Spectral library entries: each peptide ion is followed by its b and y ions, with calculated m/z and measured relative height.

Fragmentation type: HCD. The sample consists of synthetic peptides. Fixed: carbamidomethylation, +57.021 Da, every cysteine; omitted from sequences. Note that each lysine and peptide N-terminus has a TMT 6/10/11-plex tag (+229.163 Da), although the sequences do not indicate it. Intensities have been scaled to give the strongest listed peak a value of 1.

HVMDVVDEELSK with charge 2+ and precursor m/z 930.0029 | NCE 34
[367.23,1.00] <b1+>,[376.28,0.31] <y1+>,[463.31,0.34] <y2+>,[466.30,0.67] <b2+>,[576.39,0.26] <y3+>,[577.79,0.02] <b8++>
[597.34,0.22] <b3+>,[705.43,0.17] <y4+>,[712.36,0.77] <b4+>,[811.43,0.23] <b5+>,[834.48,0.36] <y5+>,[910.50,0.14] <b6+>
[949.50,0.19] <y6+>,[1025.53,0.26] <b7+>,[1048.57,0.20] <y7+>,[1147.64,0.26] <y8+>,[1154.57,0.06] <b8+>,[1262.67,0.13] <y9+>
[1283.61,0.10] <b9+>,[1393.71,0.21] <y10+>,[1396.70,0.04] <b10+>,[1483.73,0.02] <b11+>,[1492.78,0.13] <y11+>

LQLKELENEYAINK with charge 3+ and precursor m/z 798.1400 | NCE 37
[343.25,0.34] <b1+>,[376.28,0.46] <y1+>,[471.31,0.41] <b2+>,[490.32,0.81] <y2+>,[535.85,0.66] <b5++>,[584.40,0.14] <b3+>
[592.39,0.32] <b6++>,[603.40,0.50] <y3+>,[656.92,0.56] <b7++>,[674.44,0.55] <y4+>,[713.94,0.51] <b8++>,[778.46,1.00] <b9++>
[837.50,0.44] <y5+>,[859.99,0.56] <b10++>,[895.51,0.51] <b11++>,[905.01,0.11] <y11++>,[941.65,0.06] <b4+>,[952.05,0.12] <b12++>
[961.55,0.10] <y12++>,[966.55,0.12] <y6+>,[1009.07,0.06] <b13++>,[1025.58,0.16] <y13++>,[1070.70,0.08] <b5+>,[1080.59,0.21] <y7+>
[1183.78,0.04] <b6+>,[1209.63,0.11] <y8+>,[1312.82,0.05] <b7+>,[1322.72,0.08] <y9+>,[1426.87,0.03] <b8+>,[1451.76,0.06] <y10+>
[1555.91,0.06] <b9+>,[1718.97,0.03] <b10+>,[1790.01,0.03] <b11+>

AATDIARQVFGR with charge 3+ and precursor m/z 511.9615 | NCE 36
[175.12,0.18] <y1+>,[232.14,0.05] <y2+>,[301.21,0.05] <b1+>,[372.24,0.05] <b2+>,[379.21,0.09] <y3+>,[381.72,0.02] <y6++>
[417.24,0.02] <y7++>,[464.77,0.09] <b7++>,[473.29,0.05] <b3+>,[473.78,1.00] <y8++>,[478.28,0.09] <y4+>,[528.80,0.11] <b8++>
[531.30,0.02] <y9++>,[578.34,0.11] <b9++>,[588.32,0.84] <b4+>,[606.34,0.16] <y5+>,[617.34,0.07] <y11++>,[651.87,0.09] <b10++>
[680.38,0.11] <b11++>,[701.40,0.11] <b5+>,[772.44,0.07] <b6+>

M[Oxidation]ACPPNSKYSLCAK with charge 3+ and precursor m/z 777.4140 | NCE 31
[376.28,0.10] <y1+>,[377.21,0.10] <b1+>,[447.31,0.10] <y2+>,[607.34,0.20] <y3+>,[608.27,0.20] <b3+>,[680.86,0.10] <b8++>
[707.91,0.10] <y8++>,[720.43,0.10] <y4+>,[807.46,0.20] <y5+>,[813.46,0.10] <y10++>,[861.98,1.00] <y11++>,[942.00,0.20] <y12++>
[970.52,0.20] <y6+>,[977.52,0.30] <y13++>

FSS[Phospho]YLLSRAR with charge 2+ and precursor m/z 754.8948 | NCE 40
[175.12,0.78] <y1+>,[246.16,0.39] <y2+>,[377.24,1.00] <b1+>,[402.26,0.08] <y3+>,[464.27,0.52] <b2+>,[489.29,0.11] <y4+>
[602.37,0.08] <y5+>

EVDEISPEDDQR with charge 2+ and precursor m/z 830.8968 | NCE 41
[175.12,0.21] <y1+>,[303.18,1.00] <y2+>,[359.21,0.32] <b1+>,[418.20,0.14] <y3+>,[458.28,0.08] <b2+>,[533.23,0.05] <y4+>
[573.31,0.41] <b3+>,[702.35,0.36] <b4+>,[759.33,0.05] <y6+>,[815.43,0.09] <b5+>,[846.36,0.04] <y7+>,[902.47,0.06] <b6+>
[959.44,0.03] <y8+>,[1088.49,0.06] <y9+>,[1203.51,0.02] <y10+>,[1302.58,0.02] <y11+>

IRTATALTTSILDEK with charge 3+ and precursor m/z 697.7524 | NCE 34
[376.28,0.39] <y1+>,[422.27,0.11] <b6++>,[478.81,0.28] <b7++>,[505.32,0.67] <y2+>,[529.33,0.33] <b8++>,[579.86,0.33] <b9++>
[620.35,1.00] <y3+>,[623.37,0.89] <b10++>,[679.91,0.28] <b11++>,[733.43,1.00] <y4+>,[736.46,0.17] <b12++>,[793.97,0.22] <b13++>
[843.52,0.06] <b6+>,[846.51,0.17] <y5+>,[933.55,0.17] <y6+>,[956.61,0.11] <b7+>,[1034.59,0.06] <y7+>,[1245.74,0.06] <b10+>

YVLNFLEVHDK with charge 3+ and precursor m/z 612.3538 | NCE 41
[314.68,0.47] <y3++>,[364.22,0.04] <y4++>,[376.28,0.75] <y1+>,[393.23,0.25] <b1+>,[428.74,0.01] <y5++>,[491.30,0.73] <y2+>
[492.30,0.55] <b2+>,[605.39,0.39] <b3+>,[628.36,0.44] <y3+>,[719.43,1.00] <b4+>,[727.43,0.12] <y4+>,[856.47,0.09] <y5+>
[866.50,0.45] <b5+>,[969.56,0.02] <y6+>,[979.58,0.11] <b6+>,[1108.62,0.12] <b7+>